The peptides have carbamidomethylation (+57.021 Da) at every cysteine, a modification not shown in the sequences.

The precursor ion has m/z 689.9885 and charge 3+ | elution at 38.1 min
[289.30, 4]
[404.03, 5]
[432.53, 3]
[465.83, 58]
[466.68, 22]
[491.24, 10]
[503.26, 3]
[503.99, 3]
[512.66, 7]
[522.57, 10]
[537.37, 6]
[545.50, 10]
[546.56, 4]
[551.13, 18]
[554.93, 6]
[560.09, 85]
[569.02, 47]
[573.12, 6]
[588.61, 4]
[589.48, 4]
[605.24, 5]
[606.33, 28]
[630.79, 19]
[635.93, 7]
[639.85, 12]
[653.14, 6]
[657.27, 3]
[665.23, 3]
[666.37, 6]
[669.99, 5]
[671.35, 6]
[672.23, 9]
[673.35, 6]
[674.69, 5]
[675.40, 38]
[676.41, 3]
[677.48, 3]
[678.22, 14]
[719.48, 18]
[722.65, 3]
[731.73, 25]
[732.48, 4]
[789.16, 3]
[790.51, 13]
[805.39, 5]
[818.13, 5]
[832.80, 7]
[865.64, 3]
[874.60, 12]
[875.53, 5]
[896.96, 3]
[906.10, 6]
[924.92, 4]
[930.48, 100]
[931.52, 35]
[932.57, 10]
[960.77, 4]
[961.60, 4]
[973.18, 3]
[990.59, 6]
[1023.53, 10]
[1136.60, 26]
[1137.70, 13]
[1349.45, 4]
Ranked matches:
* ASVSM(+15.99)ITVDGETAALDSDNR	strong, 90%
Modifications: oxidation on M5
Share of listed intensity explained: 20%
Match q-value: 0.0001
Precursor neutral mass: 2066.944 Da
Order not fixed by the main ion series: A1-V3, S4-M5, T7-V8, D9-A13, S17-D18, N19-R20
What each peak is: y_2 = 289.30, y_4 = 491.24, b_6 = 605.24, y_5 = 606.33, b_13-H2O 2+ = 630.79, b_13 2+ = 639.85, b_14 2+ = 675.40, y_6 = 719.48, y_15 2+ = 789.16, y_7 = 790.51, b_8 = 805.39, y_17 2+ = 906.10

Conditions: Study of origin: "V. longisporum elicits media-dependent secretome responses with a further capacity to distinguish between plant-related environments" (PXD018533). The sample derives from Verticillium longisporum. Experimental condition: strain: Vl43; material: culture supernatant (exoproteome); medium: simulated xylem medium; time: 4 days in test medium after 4 days pre-culture. The protease used was trypsin. Spectra were acquired by CID fragmentation; the instrument was LTQ Orbitrap Velos. The fragment scans are low resolution (about ±0.5 m/z).